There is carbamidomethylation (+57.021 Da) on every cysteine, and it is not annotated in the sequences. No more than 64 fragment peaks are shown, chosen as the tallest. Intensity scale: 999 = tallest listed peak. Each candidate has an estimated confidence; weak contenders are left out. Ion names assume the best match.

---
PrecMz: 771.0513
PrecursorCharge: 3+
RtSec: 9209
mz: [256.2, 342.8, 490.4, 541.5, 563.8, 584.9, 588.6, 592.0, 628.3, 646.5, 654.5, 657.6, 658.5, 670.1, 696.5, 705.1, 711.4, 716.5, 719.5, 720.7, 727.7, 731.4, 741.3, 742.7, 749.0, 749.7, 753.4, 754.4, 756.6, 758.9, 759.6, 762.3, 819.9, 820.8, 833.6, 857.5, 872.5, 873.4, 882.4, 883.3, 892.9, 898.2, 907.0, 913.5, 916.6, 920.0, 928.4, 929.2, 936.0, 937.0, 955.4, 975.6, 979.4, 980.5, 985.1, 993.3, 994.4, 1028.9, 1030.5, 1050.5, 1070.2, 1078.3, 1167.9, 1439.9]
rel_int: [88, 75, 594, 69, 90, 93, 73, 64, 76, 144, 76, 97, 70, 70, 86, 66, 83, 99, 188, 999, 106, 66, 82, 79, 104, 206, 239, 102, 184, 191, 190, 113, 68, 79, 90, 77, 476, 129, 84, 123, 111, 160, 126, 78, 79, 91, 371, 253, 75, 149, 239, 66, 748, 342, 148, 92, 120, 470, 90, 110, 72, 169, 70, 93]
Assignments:
| m/z | ion |
|---|---|
| 588.6 | y5 |
| 719.5 | y6 +M |
| 882.4 | y7 +Y |
| 979.4 | y8 +P |
| 490.4 | y8^2 |
| 563.8 | y9^2 +F |
| 1439.9 | y12 +PES |
| 720.7 | y12^2 |
| 833.6 | y14^2 +IL |
| 898.2 | y15^2 +E |
| 955.4 | y16^2 +N |
| 1028.9 | y17^2 +F |
| 1078.3 | y18^2 +V |
| 256.2 | b2 +(+43.01)-LV |
| 646.5 | b5 +FNE |
| 759.6 | b6 +I |
| 872.5 | b7 +L |
| 711.4 | y12-H2O^2 |
| 628.3 | b5-H2O |
| 741.3 | b6-H2O |
| 731.4 | a6 |
| 873.4 | b7 M+1 |
| 980.5 | y8 M+1 |
Ranking:
1. (+43.01)-LVFNEILPESFPYMNEPTK: 0.80
2. anything else: 0.20
Neutral mass: 2310.132 Da

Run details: Organism(s): Bacillus subtilis subsp. subtilis str. 168. Sample details: strain: 168 trp+; material: cells; extract: Lys-C digest; method: LTQ Orbitrap Elite, CID. The spectra were recorded with CID fragmentation. Fragment tolerance: 0.5 m/z.